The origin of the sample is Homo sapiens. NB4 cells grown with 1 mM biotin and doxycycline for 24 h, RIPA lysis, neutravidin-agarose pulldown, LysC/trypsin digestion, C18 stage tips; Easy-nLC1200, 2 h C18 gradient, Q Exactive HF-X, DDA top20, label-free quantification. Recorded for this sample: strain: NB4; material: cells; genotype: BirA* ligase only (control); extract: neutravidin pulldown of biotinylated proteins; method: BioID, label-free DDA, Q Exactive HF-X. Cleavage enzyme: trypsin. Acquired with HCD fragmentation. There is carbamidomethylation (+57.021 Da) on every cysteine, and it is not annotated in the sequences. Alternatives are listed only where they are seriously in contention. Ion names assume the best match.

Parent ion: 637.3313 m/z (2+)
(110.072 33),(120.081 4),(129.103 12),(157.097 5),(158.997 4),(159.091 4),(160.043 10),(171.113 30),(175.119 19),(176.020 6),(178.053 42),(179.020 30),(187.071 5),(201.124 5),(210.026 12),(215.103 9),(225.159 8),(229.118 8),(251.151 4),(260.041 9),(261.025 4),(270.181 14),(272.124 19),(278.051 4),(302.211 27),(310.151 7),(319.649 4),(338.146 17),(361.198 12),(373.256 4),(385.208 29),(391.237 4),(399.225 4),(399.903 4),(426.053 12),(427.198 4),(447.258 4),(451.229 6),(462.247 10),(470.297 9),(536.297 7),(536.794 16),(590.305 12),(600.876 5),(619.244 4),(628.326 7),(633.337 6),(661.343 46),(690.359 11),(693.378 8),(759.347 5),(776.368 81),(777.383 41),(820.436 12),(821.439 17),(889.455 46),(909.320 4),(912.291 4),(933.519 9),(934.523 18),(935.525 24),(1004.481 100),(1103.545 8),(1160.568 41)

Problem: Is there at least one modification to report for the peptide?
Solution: The answer is no.

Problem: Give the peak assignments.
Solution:
y1 +R	175.119
y2 +W	361.198
y3 +T	462.247
y4 +Q	590.305
y5 +A	661.343
y6 +D	776.368
y7 +L	889.455
y8 +D	1004.481
y9 +V	1103.545
y10 +G	1160.568
b2 +LG	171.113
b3 +V	270.181
b4 +D	385.208
y6-17	759.347
parent-18^2+	628.326
internal GV-28	129.103
internal GV	157.097
internal DA	187.071
internal DL-28	201.124
internal VD	215.103
internal DL	229.118
internal GVD	272.124
imm W	159.091

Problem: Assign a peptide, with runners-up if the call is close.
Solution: LGVDLDAQTWR - 0.99

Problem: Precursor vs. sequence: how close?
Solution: The computed m/z is 637.3304; the error is therefore +1.4 ppm.

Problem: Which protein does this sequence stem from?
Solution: Trifunctional purine biosynthetic protein adenosine-3 (GART, P22102), residues 698 to 708.

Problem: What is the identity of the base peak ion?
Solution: You are looking at y8 at m/z 1004.481, which corresponds to the last 8 residues (DLDAQTWR), charge 1+.

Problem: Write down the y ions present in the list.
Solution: y1, y2, y3, y4, y5, y6, y7, y8, y9 and y10.